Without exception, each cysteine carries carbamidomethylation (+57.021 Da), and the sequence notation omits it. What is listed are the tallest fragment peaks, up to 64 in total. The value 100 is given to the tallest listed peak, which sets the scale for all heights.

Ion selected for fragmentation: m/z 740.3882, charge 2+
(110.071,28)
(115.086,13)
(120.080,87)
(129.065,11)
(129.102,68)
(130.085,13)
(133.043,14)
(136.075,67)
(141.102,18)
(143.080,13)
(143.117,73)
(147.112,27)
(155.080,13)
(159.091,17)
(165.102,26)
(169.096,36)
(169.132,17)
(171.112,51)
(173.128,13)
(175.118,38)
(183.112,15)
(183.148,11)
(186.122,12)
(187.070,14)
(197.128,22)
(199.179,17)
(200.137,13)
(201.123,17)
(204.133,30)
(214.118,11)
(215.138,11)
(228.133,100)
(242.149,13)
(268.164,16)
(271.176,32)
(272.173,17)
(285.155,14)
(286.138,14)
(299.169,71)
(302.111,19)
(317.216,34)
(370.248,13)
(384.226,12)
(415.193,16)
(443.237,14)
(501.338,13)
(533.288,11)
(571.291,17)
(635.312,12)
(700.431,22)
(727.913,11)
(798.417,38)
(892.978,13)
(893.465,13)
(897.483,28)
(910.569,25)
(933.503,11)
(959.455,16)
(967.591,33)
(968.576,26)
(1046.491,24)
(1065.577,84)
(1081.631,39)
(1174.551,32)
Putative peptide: FN[Ammonia-loss]GLPAVNIQGNPR (more likely than not, 70%)
Neutral mass: 1478.762 Da
Peaks accounted for:
y_1: 175.118
y_2: 272.173
y_4: 443.237
y_5: 571.291
y_7: 798.417
y_8: 897.483
y_10: 1065.577
y_10(2+): 533.288
b_3: 302.111
b_4: 415.193
GLP internal: 268.164
AVN internal: 285.155
IQG internal: 299.169
immonium F: 120.080

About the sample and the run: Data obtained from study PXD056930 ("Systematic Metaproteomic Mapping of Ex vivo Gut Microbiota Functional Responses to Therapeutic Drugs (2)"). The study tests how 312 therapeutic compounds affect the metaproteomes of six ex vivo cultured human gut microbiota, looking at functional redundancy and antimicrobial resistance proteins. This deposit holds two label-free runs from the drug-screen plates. Experimental condition: organism: human gut metagenome; material: feces (ex vivo cultured gut microbiota). Digestion protease: trypsin. Spectra were recorded on Orbitrap Exploris 480 using HCD fragmentation.